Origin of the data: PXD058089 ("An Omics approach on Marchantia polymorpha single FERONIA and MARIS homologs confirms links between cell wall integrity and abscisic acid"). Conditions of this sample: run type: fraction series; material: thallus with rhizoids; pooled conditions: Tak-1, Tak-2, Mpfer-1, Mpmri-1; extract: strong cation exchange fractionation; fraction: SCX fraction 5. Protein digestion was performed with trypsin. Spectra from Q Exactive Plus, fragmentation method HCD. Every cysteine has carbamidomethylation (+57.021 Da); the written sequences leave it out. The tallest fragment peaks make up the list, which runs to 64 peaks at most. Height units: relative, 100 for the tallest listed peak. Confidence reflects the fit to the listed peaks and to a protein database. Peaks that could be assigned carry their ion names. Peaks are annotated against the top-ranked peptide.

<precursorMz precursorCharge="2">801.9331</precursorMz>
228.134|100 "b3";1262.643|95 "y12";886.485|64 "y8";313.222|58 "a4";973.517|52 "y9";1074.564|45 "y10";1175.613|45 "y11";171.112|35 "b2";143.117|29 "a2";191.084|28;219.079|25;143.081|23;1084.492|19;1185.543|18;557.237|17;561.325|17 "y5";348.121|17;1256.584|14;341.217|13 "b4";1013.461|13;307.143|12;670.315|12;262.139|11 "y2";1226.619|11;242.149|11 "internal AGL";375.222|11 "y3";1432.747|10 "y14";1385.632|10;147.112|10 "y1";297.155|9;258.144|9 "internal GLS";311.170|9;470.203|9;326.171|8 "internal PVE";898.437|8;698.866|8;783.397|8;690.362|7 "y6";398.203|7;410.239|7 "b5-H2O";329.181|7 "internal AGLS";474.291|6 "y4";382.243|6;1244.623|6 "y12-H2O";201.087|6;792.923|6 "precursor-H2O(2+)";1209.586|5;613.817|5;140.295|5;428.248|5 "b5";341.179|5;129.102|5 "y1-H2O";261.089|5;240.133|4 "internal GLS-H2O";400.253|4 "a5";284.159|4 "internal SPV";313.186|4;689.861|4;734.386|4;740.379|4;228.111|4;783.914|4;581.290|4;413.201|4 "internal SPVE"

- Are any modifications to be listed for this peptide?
  No.

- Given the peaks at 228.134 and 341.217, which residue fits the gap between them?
  Gap 113.083: leucine or isoleucine (L/I), residue mass 113.084.

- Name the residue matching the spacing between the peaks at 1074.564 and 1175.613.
  Taking the difference yields 101.049, in agreement with threonine (T), residue mass 101.048.

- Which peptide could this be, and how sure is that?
  VAGLSTTSPVESVLDK
Conf.: confident

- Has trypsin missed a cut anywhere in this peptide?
  There are none.

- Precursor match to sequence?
  Theoretical m/z 801.9329; mass error +0.3 ppm.

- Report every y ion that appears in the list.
  y1, y2, y3, y4, y5, y6, y8, y9, y10, y11, y12 and y14.